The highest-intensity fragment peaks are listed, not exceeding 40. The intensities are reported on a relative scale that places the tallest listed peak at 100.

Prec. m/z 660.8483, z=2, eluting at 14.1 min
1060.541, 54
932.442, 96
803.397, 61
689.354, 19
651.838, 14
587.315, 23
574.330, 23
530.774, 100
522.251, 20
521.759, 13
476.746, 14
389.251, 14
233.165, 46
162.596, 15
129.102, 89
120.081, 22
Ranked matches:
1. FLKENDNATIR (99%)
PTMs: none
Molecular formula: C57H93N17O19
Monoisotopic mass: 1319.6834 Da
Precursor mass error: -1.0 ppm
Share of listed intensity explained: 81%
Backbone bonds with an ion: 7 of 10
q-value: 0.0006
Protein's organism: Eubacterium maltosivorans
Measured neutral mass: 1319.682 Da
Order not fixed by the main ion series: N7-A8, T9-R11
Annotation: 574.330: y5 | 689.354: y6 | 803.397: y7 | 1060.541: y9 | 530.774: y9^2 | 587.315: y10^2 | 389.251: b3 | 932.442: b8 | 521.759: y9-H2O^2 | 522.251: y9-NH3^2 | 233.165: a2 | 651.838: precursor-H2O^2 | 120.081: imm(F)

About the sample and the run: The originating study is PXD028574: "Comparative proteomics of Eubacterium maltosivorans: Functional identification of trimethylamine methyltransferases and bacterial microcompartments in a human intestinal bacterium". Taxon: Eubacterium maltosivorans. Sample conditions: material: cells; medium: basal medium with 2.5 g/L peptone and 2.5 g/L yeast extract; treatment: carnitine; dose: 20 mM; time: late exponential phase. The digest was prepared with trypsin. The instrument was Orbitrap Exploris 480, and the fragmentation method was HCD.